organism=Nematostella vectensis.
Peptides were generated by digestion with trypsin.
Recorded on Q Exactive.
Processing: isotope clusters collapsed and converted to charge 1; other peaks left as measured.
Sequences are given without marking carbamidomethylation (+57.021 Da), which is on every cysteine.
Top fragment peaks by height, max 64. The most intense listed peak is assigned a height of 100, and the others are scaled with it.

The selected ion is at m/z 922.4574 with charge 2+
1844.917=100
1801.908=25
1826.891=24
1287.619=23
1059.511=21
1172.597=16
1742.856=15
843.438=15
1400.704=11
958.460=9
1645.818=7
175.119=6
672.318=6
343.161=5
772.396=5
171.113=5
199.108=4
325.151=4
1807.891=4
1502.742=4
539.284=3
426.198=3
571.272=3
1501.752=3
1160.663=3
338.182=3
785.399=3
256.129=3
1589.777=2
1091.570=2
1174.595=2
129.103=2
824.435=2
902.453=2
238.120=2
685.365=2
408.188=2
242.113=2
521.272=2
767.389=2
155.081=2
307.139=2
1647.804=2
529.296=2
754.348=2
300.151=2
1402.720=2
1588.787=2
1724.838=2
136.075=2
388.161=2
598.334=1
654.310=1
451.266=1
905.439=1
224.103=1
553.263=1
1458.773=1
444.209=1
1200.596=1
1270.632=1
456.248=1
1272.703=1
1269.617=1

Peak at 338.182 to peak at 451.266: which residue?
Gap 113.084: leucine or isoleucine (L/I), residue mass 113.084.

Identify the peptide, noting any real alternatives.
TPGSTLDLTDASSFLYR
Match confidence: almost certain

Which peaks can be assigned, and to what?
- 1287.619: y11
- 1059.511: y9
- 1172.597: y10
- 1742.856: y16
- 843.438: y7
- 1400.704: y12
- 958.460: y8
- 1645.818: y15
- 175.119: y1
- 672.318: b7
- 343.161: b4
- 772.396: y6
- 171.113: a2
- 199.108: b2
- 325.151: b4-18
- 1502.742: y13 isotope
- 539.284: b6-18
- 426.198: b5-18
- 571.272: int(PGSTLD)
- 1501.752: y13
- 338.182: y2
- 785.399: b8
- 256.129: b3
- 1589.777: y14 isotope
- 238.120: b3-18
- 685.365: y5
- 242.113: int(PGS)
- 767.389: b8-18
- 155.081: int(PG)
- 1588.787: y14
- 1724.838: y16-18
- 136.075: immonium Y
- 598.334: y4
- 654.310: b7-18
- 451.266: y3
- 224.103: int(PGS-18)
- 444.209: b5
- 456.248: int(PGSTL)
- 1269.617: y11-18

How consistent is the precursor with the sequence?
Compared with the calculated m/z (922.4573), the error amounts to +0.2 ppm.